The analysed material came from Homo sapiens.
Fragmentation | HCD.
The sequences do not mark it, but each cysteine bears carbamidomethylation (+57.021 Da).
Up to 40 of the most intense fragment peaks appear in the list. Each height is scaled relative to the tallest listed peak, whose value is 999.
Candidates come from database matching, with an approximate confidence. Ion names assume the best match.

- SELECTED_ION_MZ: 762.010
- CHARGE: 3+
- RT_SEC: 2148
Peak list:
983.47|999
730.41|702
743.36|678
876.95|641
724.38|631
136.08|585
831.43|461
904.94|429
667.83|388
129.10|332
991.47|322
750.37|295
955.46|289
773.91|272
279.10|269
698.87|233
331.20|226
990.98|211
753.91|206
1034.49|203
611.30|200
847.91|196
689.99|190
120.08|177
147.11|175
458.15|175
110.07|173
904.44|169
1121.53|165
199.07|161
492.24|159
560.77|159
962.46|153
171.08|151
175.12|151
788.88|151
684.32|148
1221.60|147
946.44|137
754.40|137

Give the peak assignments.
y1 +K 147.11, y9 983.47, y9^2 492.24, y10^2 +H 560.77, y11 +T 1221.60, y11^2 611.30, y12^2 +L 667.83, y13^2 +L 724.38, y14^2 +V 773.91, y15^2 +D 831.43, y16^2 +M(+15.99) 904.94, y17^2 +D 962.46, y18^2 +G 990.98, y19^2 +S 1034.49, y19^3 689.99, y1-H2O 129.10, b2-H2O 199.07, b5-H2O 458.15, imm. H 110.07, imm. F 120.08, y18^2+i 991.47

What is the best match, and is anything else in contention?
ESSGDM(+15.99)DVLLTHPSFTSESTK, probability 90%